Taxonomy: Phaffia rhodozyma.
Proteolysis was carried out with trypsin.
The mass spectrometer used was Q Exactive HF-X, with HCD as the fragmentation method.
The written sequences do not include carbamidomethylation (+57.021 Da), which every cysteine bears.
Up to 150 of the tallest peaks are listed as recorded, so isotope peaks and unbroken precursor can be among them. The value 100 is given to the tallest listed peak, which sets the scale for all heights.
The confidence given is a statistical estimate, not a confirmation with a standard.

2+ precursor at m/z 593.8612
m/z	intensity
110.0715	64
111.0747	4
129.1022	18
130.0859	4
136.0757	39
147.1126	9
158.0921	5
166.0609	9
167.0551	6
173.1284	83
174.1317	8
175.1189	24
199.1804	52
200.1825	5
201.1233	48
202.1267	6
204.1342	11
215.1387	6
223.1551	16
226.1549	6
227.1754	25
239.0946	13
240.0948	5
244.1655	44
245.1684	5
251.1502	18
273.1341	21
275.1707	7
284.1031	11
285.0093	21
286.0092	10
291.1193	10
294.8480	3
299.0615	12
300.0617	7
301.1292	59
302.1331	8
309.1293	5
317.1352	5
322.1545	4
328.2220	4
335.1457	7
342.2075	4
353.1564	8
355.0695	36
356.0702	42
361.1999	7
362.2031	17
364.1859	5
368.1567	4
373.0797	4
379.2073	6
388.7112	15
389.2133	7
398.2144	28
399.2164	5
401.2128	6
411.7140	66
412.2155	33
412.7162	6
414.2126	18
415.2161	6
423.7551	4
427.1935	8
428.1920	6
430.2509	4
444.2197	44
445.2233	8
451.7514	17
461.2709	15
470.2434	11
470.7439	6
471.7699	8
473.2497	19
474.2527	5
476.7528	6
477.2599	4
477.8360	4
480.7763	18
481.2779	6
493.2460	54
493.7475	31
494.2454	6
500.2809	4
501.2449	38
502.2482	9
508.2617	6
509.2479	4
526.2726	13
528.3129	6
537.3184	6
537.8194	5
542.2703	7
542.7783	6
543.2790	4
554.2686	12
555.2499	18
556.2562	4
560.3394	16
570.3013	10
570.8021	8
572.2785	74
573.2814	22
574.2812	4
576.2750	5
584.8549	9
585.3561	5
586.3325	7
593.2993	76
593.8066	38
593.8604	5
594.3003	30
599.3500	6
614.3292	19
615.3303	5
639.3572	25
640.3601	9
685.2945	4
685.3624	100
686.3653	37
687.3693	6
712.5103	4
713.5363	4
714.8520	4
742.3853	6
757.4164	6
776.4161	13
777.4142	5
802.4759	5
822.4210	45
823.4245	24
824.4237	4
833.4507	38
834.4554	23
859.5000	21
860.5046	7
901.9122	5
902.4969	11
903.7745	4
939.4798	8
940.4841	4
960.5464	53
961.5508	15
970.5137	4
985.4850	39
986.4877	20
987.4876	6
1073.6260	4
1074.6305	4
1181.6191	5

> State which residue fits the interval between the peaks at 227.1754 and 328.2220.
The distance between the peaks is 101.0466, which fits the residue mass of threonine (T), 101.0477.

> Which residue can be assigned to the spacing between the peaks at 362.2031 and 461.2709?
Gap: 99.0678 | Match: valine (V) | Residue mass: 99.0684

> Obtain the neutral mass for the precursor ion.
That works out to 1185.708 Da: (m/z − 1.00728) × 2.

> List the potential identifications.
ILTGK[GG]VVSAGK (99%)

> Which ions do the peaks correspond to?
* 147.11 = y1
* 204.13 = y2
* 275.17 = y3
* 362.20 = y4
* 461.27 = y5
* 560.34 = y6
* 802.48 = y7
* 859.50 = y8
* 430.25 = y8^2
* 960.55 = y9
* 480.78 = y9^2
* 1073.63 = y10
* 537.32 = y10^2
* 227.18 = b2
* 328.22 = b3
* 129.10 = y1-H2O
* 130.09 = y1-NH3
* 471.77 = y9-H2O^2
* 528.31 = y10-H2O^2
* 199.18 = a2
* 584.85 = p-H2O^2
* 593.86 = p^2
* 200.18 = a2 isotope
* 481.28 = y9^2 isotope
* 537.82 = y10^2 isotope
* 585.36 = p-H2O^2 isotope
* 860.50 = y8 isotope
* 961.55 = y9 isotope
* 1074.63 = y10 isotope

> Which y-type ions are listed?
y1, y2, y3, y4, y5, y6, y7, y8, y9 and y10.